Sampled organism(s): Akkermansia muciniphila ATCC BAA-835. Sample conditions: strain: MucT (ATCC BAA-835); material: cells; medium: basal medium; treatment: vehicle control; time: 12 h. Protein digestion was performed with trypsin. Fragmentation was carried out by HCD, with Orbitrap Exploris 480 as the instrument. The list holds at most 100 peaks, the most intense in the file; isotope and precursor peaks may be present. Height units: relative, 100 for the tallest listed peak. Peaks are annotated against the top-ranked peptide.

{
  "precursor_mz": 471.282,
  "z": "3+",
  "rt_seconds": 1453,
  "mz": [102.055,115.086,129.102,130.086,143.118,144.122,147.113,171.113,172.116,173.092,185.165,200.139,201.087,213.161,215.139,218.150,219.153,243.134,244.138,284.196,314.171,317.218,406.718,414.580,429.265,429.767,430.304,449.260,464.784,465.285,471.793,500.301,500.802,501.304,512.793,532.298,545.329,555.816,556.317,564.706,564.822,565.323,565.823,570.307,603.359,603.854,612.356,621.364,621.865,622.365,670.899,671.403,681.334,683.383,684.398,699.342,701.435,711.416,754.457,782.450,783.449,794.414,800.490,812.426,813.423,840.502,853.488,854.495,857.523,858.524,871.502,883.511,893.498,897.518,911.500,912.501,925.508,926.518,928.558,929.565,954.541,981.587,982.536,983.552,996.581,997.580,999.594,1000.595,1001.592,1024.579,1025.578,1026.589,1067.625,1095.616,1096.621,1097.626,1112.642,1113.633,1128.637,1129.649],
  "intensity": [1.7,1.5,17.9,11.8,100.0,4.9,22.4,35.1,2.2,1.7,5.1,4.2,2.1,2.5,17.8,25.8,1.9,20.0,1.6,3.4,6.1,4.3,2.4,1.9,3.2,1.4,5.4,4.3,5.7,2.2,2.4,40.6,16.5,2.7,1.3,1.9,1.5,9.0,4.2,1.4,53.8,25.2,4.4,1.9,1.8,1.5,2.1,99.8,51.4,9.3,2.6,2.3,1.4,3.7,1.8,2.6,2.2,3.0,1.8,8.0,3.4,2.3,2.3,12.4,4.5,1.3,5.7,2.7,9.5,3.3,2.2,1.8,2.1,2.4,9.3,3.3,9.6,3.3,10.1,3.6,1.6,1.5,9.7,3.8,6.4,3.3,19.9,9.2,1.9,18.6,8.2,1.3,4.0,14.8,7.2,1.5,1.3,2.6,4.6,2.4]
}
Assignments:
m/z 147.113: y1
m/z 218.150: y2
m/z 317.218: y3
m/z 430.304: y4
m/z 545.329: y5
m/z 701.435: y6
m/z 857.523: y8
m/z 429.265: y8^2
m/z 928.558: y9
m/z 464.784: y9^2
m/z 999.594: y10
m/z 500.301: y10^2
m/z 1128.637: y11
m/z 564.822: y11^2
m/z 621.364: y12^2
m/z 414.580: y12^3
m/z 670.899: y13^2
m/z 171.113: b2
m/z 284.196: b3
m/z 982.536: b10
m/z 1095.616: b11
m/z 129.102: y1-H2O
m/z 130.086: y1-NH3
m/z 200.139: y2-H2O
m/z 684.398: y6-NH3
m/z 981.587: y10-H2O
m/z 555.816: y11-H2O^2
m/z 612.356: y12-H2O^2
m/z 143.118: a2
m/z 954.541: a10
m/z 1067.625: a11
m/z 173.092: int. EA-CO
m/z 185.165: int. VL-CO
m/z 201.087: int. EA
m/z 213.161: int. VL
m/z 215.139: int. LE-CO
m/z 243.134: int. LE
m/z 314.171: int. LEA
m/z 102.055: Imm-E
m/z 144.122: a2+i
m/z 172.116: b2+i
m/z 219.153: y2+i
m/z 244.138: int. LE+i
m/z 429.767: y8^2+i
m/z 465.285: y9^2+i
m/z 500.802: y10^2+i
m/z 501.304: y10^2+2i
m/z 556.317: y11-H2O^2+i
m/z 565.323: y11^2+i
m/z 565.823: y11^2+2i
m/z 621.865: y12^2+i
m/z 622.365: y12^2+2i
m/z 671.403: y13^2+i
m/z 858.524: y8+i
m/z 929.565: y9+i
m/z 1000.595: y10+i
m/z 1001.592: y10+2i
m/z 1096.621: b11+i
m/z 1097.626: b11+2i
m/z 1129.649: y11+i
Candidate sequences:
  AVLEAAGVRDIVAK | 99%
Modifications: none; Formula: C62H110N18O19; Calculated mass: 1410.8195 Da; Intensity explained: 83%; Bond coverage: 12 of 13; Protein: Small ribosomal subunit protein uS5 (rpsE, B2UQM7); Organism: Akkermansia muciniphila; Order not fixed by the main ion series: G7-V8